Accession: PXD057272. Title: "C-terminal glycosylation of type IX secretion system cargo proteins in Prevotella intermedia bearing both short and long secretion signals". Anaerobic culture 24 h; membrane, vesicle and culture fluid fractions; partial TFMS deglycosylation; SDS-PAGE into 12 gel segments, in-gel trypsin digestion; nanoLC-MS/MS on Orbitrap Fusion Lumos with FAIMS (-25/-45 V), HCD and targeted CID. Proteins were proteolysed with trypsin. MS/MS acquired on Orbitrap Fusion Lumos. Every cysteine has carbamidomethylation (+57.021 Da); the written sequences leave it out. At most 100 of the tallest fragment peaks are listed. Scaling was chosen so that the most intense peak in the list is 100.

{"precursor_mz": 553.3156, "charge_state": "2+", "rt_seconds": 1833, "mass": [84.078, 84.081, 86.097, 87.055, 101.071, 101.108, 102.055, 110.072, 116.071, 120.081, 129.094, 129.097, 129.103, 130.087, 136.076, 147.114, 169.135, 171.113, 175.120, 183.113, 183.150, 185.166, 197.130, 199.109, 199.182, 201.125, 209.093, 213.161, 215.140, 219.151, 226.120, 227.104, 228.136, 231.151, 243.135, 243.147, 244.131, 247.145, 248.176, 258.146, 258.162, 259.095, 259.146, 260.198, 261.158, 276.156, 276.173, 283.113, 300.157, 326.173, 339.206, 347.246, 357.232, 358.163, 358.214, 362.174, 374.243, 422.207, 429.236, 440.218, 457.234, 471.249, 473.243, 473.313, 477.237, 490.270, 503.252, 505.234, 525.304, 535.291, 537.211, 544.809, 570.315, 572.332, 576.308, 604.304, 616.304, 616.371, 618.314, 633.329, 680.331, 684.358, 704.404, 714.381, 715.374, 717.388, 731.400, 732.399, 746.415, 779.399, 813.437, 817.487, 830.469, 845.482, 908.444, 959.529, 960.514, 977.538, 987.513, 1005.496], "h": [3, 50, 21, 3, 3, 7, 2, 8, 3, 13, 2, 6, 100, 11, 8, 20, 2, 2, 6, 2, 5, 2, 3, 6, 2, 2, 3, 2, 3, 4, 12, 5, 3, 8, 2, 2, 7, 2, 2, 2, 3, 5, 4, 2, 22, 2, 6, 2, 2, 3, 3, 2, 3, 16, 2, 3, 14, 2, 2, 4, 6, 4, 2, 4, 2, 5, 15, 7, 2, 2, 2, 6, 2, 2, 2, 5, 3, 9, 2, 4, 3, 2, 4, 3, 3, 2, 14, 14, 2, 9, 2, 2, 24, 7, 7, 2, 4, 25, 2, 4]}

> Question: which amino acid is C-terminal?
Lysine, symbol K.

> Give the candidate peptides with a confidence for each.
KFVDE(me)VLNK
Certainty: 90%

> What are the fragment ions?
147.11: y1, 261.16: y2, 374.24: y3, 473.31: y4, 616.37: y5, 731.40: y6, 830.47: y7, 977.54: y8, 276.17: b2, 490.27: b4, 633.33: b5, 732.40: b6, 845.48: b7, 959.53: b8, 129.10: y1-H2O, 130.09: y1-NH3, 243.15: y2-H2O, 244.13: y2-NH3, 813.44: y7-NH3, 960.51: y8-NH3, 258.16: b2-H2O, 259.15: b2-NH3, 357.23: b3-H2O, 358.21: b3-NH3, 473.24: b4-NH3, 616.30: b5-NH3, 714.38: b6-H2O, 715.37: b6-NH3, 101.11: a1, 248.18: a2, 347.25: a3, 704.40: a6, 817.49: a7, 544.81: precursor-NH3^2, 185.17: VL-CO internal, 213.16: VL internal, 215.14: E(me)V-CO internal, 219.15: FV-CO internal, 228.14: LN internal, 243.14: E(me)V internal, 247.15: FV internal, 259.10: DE(me) internal, 358.16: VDE(me) internal, 362.17: FVD internal, 457.23: VDE(me)V internal, 471.25: DE(me)VL internal, 505.23: FVDE(me) internal, 84.08: Imm-K-NH3, 86.10: Imm-L/I, 87.06: Imm-N, 120.08: Imm-F

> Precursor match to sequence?
-1.1 ppm, based on a calculated m/z of 553.3162.